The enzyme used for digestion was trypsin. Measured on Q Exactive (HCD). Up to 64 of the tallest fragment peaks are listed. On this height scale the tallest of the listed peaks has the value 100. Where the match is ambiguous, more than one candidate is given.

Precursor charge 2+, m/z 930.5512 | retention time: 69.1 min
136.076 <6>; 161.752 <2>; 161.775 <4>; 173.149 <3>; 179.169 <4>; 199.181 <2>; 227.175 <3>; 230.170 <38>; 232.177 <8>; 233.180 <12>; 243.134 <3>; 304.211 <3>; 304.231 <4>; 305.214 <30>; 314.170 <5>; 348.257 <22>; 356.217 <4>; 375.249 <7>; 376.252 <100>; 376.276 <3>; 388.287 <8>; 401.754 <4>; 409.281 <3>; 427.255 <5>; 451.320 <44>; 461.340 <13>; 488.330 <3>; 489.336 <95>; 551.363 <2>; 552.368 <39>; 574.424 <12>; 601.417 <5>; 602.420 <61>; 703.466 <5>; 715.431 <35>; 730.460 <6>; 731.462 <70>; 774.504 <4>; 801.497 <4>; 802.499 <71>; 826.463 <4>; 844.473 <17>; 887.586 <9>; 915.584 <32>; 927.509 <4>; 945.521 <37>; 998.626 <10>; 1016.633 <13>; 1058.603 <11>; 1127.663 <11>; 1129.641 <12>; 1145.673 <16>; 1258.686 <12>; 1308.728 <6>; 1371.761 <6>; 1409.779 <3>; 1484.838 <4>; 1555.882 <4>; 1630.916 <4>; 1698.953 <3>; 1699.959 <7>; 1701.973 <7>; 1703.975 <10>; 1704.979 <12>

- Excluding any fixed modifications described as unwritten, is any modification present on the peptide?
  Yes. Reportable: a TMTpro tag on the N-terminus and a TMTpro tag on K11.

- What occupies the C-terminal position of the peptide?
  Lysine, symbol K.

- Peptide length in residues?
  It contains 11 residues.

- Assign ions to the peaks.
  {"451.320": "y1 +K[TMTpro]", "552.368": "y2 +T", "715.431": "y3 +Y", "844.473": "y4 +E", "945.521": "y5 +T", "1058.603": "y6 +I", "1129.641": "y7 +A", "1258.686": "y8 +E", "1371.761": "y9 +I", "376.252": "b1 +[TMTpro]-A", "489.336": "b2 +L", "602.420": "b3 +I", "731.462": "b4 +E", "802.499": "b5 +A", "915.584": "b6 +I", "1016.633": "b7 +T", "1145.673": "b8 +E", "1308.728": "b9 +Y", "1409.779": "b10 +T", "826.463": "y4-18", "927.509": "y5-18", "998.626": "b7-18", "1127.663": "b8-18", "348.257": "a1", "461.340": "a2", "574.424": "a3", "703.466": "a4", "774.504": "a5", "887.586": "a6", "199.181": "int(LI-28)", "227.175": "int(LI)", "243.134": "int(IE)", "314.170": "int(IEA)", "356.217": "int(LIE)", "427.255": "int(LIEA)", "136.076": "immonium Y", "305.214": "cleaved tag"}

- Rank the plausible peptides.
    [TMTpro]-ALIEAITEYTK[TMTpro] (very strong)